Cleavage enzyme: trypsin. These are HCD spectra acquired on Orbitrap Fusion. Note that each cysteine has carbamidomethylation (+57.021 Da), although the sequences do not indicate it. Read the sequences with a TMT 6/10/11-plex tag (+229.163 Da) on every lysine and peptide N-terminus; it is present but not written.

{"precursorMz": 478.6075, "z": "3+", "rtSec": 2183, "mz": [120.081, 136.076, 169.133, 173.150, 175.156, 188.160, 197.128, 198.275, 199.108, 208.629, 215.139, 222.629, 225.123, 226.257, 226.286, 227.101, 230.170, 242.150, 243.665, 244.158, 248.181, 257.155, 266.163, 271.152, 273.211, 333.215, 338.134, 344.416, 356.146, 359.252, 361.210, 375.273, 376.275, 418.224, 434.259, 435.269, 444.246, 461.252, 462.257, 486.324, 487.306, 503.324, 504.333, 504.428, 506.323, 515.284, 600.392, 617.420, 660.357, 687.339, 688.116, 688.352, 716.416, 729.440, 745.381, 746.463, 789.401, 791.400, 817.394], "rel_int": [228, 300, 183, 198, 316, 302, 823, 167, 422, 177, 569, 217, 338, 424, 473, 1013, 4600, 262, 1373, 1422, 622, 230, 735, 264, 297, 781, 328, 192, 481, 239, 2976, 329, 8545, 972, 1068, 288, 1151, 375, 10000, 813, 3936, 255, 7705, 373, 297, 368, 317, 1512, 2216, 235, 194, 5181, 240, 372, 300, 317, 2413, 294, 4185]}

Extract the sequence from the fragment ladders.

With m/z 478.6075 and charge 3+, the precursor has a neutral mass of 1432.801 Da.

y ions: C-terminus first, starting mass water plus a proton (19.018):
y1 376.275: +357.257 = K(+229.16)
y2 504.333: +128.058 = Q
y3 617.420: +113.087 = L/I
y4 746.463: +129.043 = E
From the last y ion to the intact peptide (MH+): 687.34 = an unresolved gap

The b series goes from the N-terminus, and its starting value is a proton (1.007):
b1 361.210: +360.203 = M with the terminal +229.16
b2 462.257: +101.047 = T
b4 688.352: +226.095 = a gap that may be E + P (this step gives no order)
b5 817.394: +129.042 = E
Subtracting water and the last b ion from MH+: 598.40 = an unresolved gap

Together the steps give MT{226.095}ELQK, with each open stretch written as its mass. I and L are not distinguished.

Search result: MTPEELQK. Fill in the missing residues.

226.095 Da is PE, whose residues add up to 226.095.
Peptide mass: 1432.800 Da (calculated).

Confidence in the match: 0.99
Annotated peaks: 376.275 is y1, 504.333 is y2, 617.420 is y3, 746.463 is y4, 361.210 is b1, 462.257 is b2, 688.352 is b4, 817.394 is b5, 359.252 is y1-NH3, 486.324 is y2-H2O, 487.306 is y2-NH3, 244.158 is y2-NH3(2+), 600.392 is y3-NH3, 729.440 is y4-NH3, 444.246 is b2-H2O, 333.215 is a1, 434.259 is a2, 660.357 is a4, 789.401 is a5, 199.108 is int. TP, 227.101 is int. PE, 242.150 is int. LQ, 338.134 is int. PEE-H2O, 356.146 is int. PEE, 230.170 is cleaved tag